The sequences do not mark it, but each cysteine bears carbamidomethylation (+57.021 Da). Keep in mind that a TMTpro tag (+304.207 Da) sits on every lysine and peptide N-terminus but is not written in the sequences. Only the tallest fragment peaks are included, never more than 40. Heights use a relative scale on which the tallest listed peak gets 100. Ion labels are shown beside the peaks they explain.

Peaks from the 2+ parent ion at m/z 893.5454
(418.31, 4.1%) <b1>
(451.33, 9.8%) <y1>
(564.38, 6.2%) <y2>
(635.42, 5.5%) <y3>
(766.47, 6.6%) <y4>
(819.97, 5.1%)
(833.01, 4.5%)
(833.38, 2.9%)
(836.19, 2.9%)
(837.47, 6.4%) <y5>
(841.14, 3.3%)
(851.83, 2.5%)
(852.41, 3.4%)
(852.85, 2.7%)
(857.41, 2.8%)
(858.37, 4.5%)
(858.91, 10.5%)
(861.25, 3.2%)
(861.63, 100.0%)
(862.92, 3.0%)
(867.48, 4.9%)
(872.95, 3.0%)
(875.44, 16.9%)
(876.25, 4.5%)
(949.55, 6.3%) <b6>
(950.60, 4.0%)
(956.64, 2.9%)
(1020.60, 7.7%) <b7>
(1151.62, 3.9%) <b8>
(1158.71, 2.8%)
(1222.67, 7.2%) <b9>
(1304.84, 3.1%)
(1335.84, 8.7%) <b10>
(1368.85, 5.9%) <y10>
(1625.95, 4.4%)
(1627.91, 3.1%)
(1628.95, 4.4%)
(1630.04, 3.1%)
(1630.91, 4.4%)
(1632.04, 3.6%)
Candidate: ISM(ox)ALLAMAIK
Reliability: 99%
Alternative assignments: nothing close
Modifications: oxidation on M3; Error: +0.5 ppm; Intensity explained: 27%; Backbone bonds with an ion: 6 of 10; Measured neutral mass: 1785.076 Da; Order not shown by the fragments: S2-L6

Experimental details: The sample under study is from Streptomyces formicae. The study examines how the formicamycin biosynthetic gene cluster in Streptomyces formicae is regulated by its pathway-specific regulators, including the redox-sensitive MarR-family repressor ForJ. Whole-cell proteomics compared wild type with a forJ deletion mutant grown on solid medium, using TMT16plex multiplexing with high-pH reversed-phase fractionation. Conditions of this sample: material: whole-cell biomass; medium: SFM agar; time: 5 days growth. Cleaved with trypsin. Instrument: Orbitrap Eclipse; fragmentation: CID. Low-resolution MS/MS; allow 0.5 m/z on fragment masses.